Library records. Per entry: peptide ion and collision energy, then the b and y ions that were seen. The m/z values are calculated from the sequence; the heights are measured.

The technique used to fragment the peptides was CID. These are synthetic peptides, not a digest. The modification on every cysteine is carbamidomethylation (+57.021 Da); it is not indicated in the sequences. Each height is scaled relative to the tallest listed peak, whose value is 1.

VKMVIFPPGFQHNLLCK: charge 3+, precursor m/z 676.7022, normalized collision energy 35
228.171,"0.05" = b2
267.159,"0.01" = y4²⁺
286.185,"0.01" = b5²⁺
307.143,"0.01" = y2
324.181,"0.01" = y5²⁺
359.211,"0.06" = b3
392.710,"0.02" = y6²⁺
408.246,"0.01" = b7²⁺
420.228,"0.01" = y3
456.740,"0.01" = y7²⁺
456.772,"0.01" = b8²⁺
458.280,"0.06" = b4
485.283,"0.02" = b9²⁺
530.274,"0.04" = y8²⁺
533.312,"0.02" = y4
558.817,"0.03" = b10²⁺
571.364,"0.11" = b5
607.311,"0.05" = y10²⁺
647.354,"0.09" = y5
655.837,"0.44" = y11²⁺
691.376,"0.01" = b12²⁺
718.432,"0.07" = b6
729.372,"0.41" = y12²⁺
784.413,"0.05" = y6
785.914,"0.36" = y13²⁺
815.485,"0.03" = b7
835.448,"0.36" = y14²⁺
861.482,"0.03" = b15²⁺
900.968,"1.00" = y15²⁺
912.472,"0.03" = y7
912.538,"0.03" = b8
941.497,"0.02" = b16²⁺
965.016,"0.01" = y16²⁺
969.559,"0.03" = b9
1059.540,"0.01" = y8
1116.562,"0.01" = y9
1116.627,"0.01" = b10
1213.615,"0.02" = y10
1244.686,"0.01" = b11
1310.667,"0.07" = y11
1381.745,"0.01" = b12
1457.736,"0.01" = y12
1495.788,"0.01" = b13
1570.820,"0.01" = y13

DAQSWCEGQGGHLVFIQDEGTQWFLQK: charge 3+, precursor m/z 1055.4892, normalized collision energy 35
315.130,"0.03" = b3
361.205,"0.02" = y5²⁺
388.255,"0.13" = y3
402.162,"0.04" = b4
425.235,"0.02" = y6²⁺
504.269,"0.04" = y8²⁺
535.324,"0.26" = y4
568.790,"0.01" = y9²⁺
588.241,"0.06" = b5
626.304,"0.05" = y10²⁺
657.252,"0.06" = b12²⁺
690.333,"0.11" = y11²⁺
721.403,"0.45" = y5
746.875,"0.09" = y12²⁺
748.272,"0.12" = b6
763.328,"0.18" = b14²⁺
820.409,"0.26" = y13²⁺
836.862,"0.26" = b15²⁺
849.462,"0.23" = y6
869.944,"0.10" = y14²⁺
877.315,"0.18" = b7
893.404,"0.31" = b16²⁺
926.486,"0.11" = y15²⁺
950.509,"0.18" = y7
957.434,"0.43" = b17²⁺
995.015,"0.06" = y16²⁺
1007.531,"0.38" = y8
1014.947,"0.16" = b18²⁺
1023.526,"0.74" = y17²⁺
1062.395,"0.05" = b9
1079.468,"0.19" = b19²⁺
1107.979,"0.14" = b20²⁺
1116.066,"0.04" = y19²⁺
1119.416,"0.21" = b10
1136.573,"0.23" = y9
1144.577,"0.29" = y20²⁺
1158.503,"0.06" = b21²⁺
1176.438,"0.03" = b11
1209.098,"0.17" = y21²⁺
1222.532,"0.35" = b22²⁺
1251.600,"0.35" = y10
1289.113,"1.00" = y22²⁺
1313.496,"0.08" = b12
1315.572,"0.44" = b23²⁺
1379.659,"0.36" = y11
1389.106,"0.18" = b24²⁺
1425.669,"0.45" = y24²⁺
1426.580,"0.44" = b13
1445.648,"0.22" = b25²⁺
1489.698,"0.05" = y25²⁺
1492.743,"0.18" = y12
1509.677,"0.26" = b26²⁺
1525.649,"0.25" = b14
1639.812,"0.21" = y13
1672.717,"0.08" = b15
1738.880,"0.02" = y14
1785.801,"0.06" = b16
1851.964,"0.01" = y15
1913.860,"0.01" = b17

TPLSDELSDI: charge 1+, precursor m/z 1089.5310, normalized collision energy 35
312.192,"0.01" = b3
334.161,"0.01" = y3
399.224,"0.03" = b4
447.245,"0.01" = y4
514.251,"0.11" = b5
576.288,"0.01" = y5
643.293,"0.15" = b6
691.314,"0.01" = y6
756.377,"0.28" = b7
778.346,"0.03" = y7
843.409,"0.08" = b8
891.431,"0.02" = y8
958.436,"1.00" = b9
988.483,"0.03" = y9

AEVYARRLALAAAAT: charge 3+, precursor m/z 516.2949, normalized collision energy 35
191.103,"0.01" = y2
201.087,"0.01" = b2
262.140,"0.01" = y3
300.155,"0.01" = b3
333.177,"0.01" = y4
345.682,"0.01" = b6²⁺
404.214,"0.01" = y5
423.733,"0.01" = b7²⁺
429.264,"0.01" = y9²⁺
480.275,"0.01" = b8²⁺
507.314,"0.01" = y10²⁺
515.793,"0.01" = b9²⁺
542.833,"0.01" = y11²⁺
572.335,"0.01" = b10²⁺
607.854,"0.02" = b11²⁺
624.365,"0.01" = y12²⁺
643.372,"0.10" = b12²⁺
673.899,"0.01" = y13²⁺
678.891,"0.33" = b13²⁺
690.357,"0.01" = b6
714.410,"1.00" = b14²⁺
738.420,"0.01" = y14²⁺
846.458,"0.01" = b7
857.520,"0.01" = y9
959.542,"0.01" = b8
1013.621,"0.01" = y10
1285.738,"0.01" = b12